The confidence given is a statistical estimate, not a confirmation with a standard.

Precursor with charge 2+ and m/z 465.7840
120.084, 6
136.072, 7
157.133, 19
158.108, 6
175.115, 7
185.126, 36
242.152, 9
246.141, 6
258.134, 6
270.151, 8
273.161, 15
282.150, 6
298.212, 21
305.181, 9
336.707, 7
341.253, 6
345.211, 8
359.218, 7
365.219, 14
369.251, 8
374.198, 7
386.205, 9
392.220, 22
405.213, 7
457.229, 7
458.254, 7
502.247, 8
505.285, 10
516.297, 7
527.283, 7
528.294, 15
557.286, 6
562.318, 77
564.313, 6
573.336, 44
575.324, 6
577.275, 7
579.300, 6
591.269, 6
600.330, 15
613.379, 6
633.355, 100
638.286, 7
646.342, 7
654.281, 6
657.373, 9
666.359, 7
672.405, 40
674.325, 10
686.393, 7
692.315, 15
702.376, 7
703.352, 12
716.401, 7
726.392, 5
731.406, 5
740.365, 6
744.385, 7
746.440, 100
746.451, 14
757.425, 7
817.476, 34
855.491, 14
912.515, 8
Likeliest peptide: LALAGLSTGK, tentative; or LAIAGLSTGK, tentative
Precursor neutral mass: 929.553 Da
Peak annotations, assuming the first: 746.44: y8, 633.36: y7, 562.32: y6, 185.13: b2, 817.48: y9, 298.21: b3, 157.13: a2, 305.18: y3, 369.25: b4, 374.20: y4-H2O, 341.25: a4

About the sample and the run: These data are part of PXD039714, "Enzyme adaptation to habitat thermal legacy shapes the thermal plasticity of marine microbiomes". Native proteomes of marine sediment microbial communities from sites along a latitudinal temperature gradient were analysed by shotgun proteomics. The study asks whether enzyme thermal adaptation to habitat temperature (mean annual temperature and variability) explains microbiome thermal plasticity. Experimental condition: organism: marine sediment microbial community; material: marine sediment proteome. The protease used was trypsin. These spectra were measured on TripleTOF 5600.